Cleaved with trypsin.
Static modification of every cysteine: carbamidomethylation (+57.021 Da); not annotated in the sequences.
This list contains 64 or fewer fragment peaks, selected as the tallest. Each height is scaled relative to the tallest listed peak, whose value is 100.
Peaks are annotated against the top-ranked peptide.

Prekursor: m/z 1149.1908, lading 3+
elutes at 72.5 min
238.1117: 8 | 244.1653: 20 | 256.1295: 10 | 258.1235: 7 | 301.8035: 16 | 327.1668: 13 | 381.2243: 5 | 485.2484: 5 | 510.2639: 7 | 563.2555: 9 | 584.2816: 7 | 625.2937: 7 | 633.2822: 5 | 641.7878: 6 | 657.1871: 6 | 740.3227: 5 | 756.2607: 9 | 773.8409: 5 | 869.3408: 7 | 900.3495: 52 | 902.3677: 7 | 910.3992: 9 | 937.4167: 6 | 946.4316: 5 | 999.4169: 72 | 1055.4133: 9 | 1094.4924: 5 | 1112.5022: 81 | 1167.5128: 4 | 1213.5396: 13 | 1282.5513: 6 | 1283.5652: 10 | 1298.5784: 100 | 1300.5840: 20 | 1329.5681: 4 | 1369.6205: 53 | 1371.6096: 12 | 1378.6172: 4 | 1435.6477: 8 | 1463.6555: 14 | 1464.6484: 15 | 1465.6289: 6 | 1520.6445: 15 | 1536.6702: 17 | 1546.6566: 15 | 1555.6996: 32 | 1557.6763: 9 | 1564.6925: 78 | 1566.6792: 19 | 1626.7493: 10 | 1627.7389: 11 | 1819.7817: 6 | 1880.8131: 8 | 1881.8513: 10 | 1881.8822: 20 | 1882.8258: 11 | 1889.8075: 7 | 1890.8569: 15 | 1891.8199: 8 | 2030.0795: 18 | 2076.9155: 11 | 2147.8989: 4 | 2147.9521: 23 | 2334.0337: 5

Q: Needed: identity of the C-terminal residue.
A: Lysine (K)

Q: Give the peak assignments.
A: y2 +PK 244.17 | y3 +H 381.22 | y4 +E 510.26 | y5 +D 625.29 | y6 +D 740.32 | y7 +C 900.35 | y8 +V 999.42 | y10 +WL 1298.58 | y11 +A 1369.62 | y12 +W 1555.70 | y13 +A 1626.75 | y16 +PSA 1881.85 | b5 563.26 | b8 +PYS 910.40 | b10 +TT 1112.50 | b11 +T 1213.54 | b12 +S 1300.58 | b13 +Y 1463.66 | b14 +T 1564.69 | b17 +PSA 1819.78 | b18 +A 1890.86 | b19 +W 2076.92 | b20 +A 2147.95 | b21 +W 2334.03 | b21(2+) 1167.51 | b10-H2O 1094.49 | b12-H2O 1282.55 | b12-NH3 1283.57 | b12-H2O(2+) 641.79 | b14-H2O 1546.66 | b14-H2O(2+) 773.84 | b18-NH3(2+) 937.42 | a13 1435.65 | internal-PSA 256.13 | internal-AW 258.12 | internal-PSAA 327.17 | internal-PSAAWA 584.28 | b13 isotope 1464.65 | y13 isotope 1627.74

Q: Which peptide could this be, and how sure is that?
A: ADYGRPYSTTTSYTPSAAWAWLVCDDEHPK
Assignment confidence: 99%

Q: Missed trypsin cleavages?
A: No.

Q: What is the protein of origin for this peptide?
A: Uncharacterized protein (SMACR_08024, A0A8S8ZP61), residues 348 to 377.

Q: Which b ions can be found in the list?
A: b5, b8, b10, b11, b12, b13, b14, b17, b18, b19, b20 and b21.

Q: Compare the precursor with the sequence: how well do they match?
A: Calculation gives m/z 1149.1858, hence an error of +4.3 ppm.